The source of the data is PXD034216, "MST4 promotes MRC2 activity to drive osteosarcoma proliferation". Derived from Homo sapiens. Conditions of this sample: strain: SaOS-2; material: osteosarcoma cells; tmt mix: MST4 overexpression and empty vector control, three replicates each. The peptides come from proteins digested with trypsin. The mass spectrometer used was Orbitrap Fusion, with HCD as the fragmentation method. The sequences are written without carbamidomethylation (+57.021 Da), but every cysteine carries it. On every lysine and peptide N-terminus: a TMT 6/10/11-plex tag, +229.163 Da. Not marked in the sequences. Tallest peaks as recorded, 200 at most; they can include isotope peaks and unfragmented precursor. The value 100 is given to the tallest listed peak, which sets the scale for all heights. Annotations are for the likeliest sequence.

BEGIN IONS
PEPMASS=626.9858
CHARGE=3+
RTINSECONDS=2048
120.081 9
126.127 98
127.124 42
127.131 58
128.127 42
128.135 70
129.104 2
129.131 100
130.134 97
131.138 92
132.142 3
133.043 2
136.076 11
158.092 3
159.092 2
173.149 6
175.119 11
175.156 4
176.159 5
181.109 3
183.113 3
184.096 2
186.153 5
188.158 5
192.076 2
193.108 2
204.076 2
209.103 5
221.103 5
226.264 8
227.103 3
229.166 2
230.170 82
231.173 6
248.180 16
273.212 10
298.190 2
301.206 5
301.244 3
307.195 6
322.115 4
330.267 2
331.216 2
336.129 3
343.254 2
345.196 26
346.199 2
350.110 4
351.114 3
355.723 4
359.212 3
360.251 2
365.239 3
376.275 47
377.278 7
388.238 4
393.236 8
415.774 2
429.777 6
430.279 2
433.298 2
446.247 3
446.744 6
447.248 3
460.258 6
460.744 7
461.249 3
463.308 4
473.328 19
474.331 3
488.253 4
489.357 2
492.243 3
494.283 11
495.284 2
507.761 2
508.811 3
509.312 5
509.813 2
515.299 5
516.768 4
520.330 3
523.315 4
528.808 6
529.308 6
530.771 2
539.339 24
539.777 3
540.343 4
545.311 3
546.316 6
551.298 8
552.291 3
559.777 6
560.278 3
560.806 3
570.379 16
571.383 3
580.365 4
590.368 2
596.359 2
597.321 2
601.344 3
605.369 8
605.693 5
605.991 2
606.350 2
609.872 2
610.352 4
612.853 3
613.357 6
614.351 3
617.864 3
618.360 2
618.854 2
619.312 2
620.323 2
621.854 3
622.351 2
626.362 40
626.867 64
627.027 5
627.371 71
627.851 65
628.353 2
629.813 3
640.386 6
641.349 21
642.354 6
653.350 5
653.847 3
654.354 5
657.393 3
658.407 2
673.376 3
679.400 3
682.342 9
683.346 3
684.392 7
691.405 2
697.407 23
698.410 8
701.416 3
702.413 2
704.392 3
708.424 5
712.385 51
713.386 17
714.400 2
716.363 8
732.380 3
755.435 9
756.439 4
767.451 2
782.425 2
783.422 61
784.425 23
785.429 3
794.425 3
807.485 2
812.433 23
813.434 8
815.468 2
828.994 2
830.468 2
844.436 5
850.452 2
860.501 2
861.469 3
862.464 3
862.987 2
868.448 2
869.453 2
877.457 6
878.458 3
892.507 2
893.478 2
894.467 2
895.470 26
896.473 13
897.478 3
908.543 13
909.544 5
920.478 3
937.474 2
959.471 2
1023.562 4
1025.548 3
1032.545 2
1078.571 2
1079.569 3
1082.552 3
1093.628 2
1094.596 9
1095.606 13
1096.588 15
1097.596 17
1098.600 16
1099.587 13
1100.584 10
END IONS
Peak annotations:
120.081,immonium F
126.127,reporter
127.124,reporter
127.131,reporter
128.127,reporter
128.135,reporter
129.131,reporter
130.134,reporter
131.138,reporter
132.142,reporter iso1
136.076,immonium Y
230.170,whole tag
231.173,whole tag iso1
365.239,a1
376.275,y1
377.278,y1 iso1
393.236,b1
460.744,b6²⁺
461.249,b6²⁺ iso1
494.283,b2
495.284,b2 iso1
539.339,y2
540.343,y2 iso1
613.357,a3
640.386,y3
641.349,b3
642.354,b3 iso1
679.400,y4-H2O
684.392,a4
697.407,y4
698.410,y4 iso1
712.385,b4
713.386,b4 iso1
783.422,b5
784.425,b5 iso1
785.429,b5 iso2
794.425,y5-H2O
812.433,y5
813.434,y5 iso1
895.470,y6-CH4SO
896.473,y6-CH4SO iso1
897.478,y6-CH4SO iso2
920.478,b6
959.471,y6
Interpretation: YTFAAHM(+15.99)DGTYK - firm, 99%
Mass error: -1.7 ppm
Explained intensity: 56%
Cleavages seen: 11 of 11
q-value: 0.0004
Protein match: Transmembrane emp24 domain-containing protein 2 (TMED2, Q15363)
Neutral mass: 1877.936 Da